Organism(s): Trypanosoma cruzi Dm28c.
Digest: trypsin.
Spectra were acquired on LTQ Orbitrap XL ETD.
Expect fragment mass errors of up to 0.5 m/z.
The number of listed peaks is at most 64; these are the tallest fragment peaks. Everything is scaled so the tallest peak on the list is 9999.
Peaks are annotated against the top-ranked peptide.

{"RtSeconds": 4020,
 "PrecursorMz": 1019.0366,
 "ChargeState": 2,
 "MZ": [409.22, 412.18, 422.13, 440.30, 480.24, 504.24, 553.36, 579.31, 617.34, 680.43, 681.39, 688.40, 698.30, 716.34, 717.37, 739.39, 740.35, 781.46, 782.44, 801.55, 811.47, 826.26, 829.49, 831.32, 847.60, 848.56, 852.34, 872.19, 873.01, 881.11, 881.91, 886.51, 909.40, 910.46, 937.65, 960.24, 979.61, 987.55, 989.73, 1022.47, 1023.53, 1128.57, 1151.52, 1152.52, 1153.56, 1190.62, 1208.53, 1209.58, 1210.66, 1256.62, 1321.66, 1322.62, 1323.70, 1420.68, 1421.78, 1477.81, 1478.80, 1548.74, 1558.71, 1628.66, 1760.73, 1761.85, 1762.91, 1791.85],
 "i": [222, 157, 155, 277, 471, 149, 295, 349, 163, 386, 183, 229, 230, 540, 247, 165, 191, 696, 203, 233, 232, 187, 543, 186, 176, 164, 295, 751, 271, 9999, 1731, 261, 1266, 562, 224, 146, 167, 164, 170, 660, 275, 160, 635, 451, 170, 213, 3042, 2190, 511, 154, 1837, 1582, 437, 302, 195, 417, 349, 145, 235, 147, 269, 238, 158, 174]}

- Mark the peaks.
  y3 +YAR 409.22
y4 +A 480.24
y5 +V 579.31
y6 +T 680.43
y7 +T 781.46
y8 +Q 909.40
y9 +I 1022.47
y10 +E 1151.52
y11 +G 1208.53
y12 +L 1321.66
y13 +V 1420.68
y14 +G 1477.81
y17 +PDA 1760.73
y17++ 881.11
y18++ +I 937.65
b7 716.34
b8 +L 829.49
b9 +G 886.51
b11 +EI 1128.57
b12 +Q 1256.62
b17 1791.85
y11-H2O 1190.62
b7-H2O 698.30
b8-H2O 811.47
a7 688.40
a8 801.55
y6 isotope 681.39
b7 isotope 717.37
y7 isotope 782.44
y8 isotope 910.46
y9 isotope 1023.53
y10 isotope 1152.52
y11 isotope 1209.58
y12 isotope 1322.62
y13 isotope 1421.78
y14 isotope 1478.80
y17 isotope 1761.85

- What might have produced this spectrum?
  YIPDAGVLGEIQTTVAYAR 99%

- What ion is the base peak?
  m/z 881.11 is y17++: the last 17 residues (PDAGVLGEIQTTVAYAR), charge 2+.

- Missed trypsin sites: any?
  Count: 0.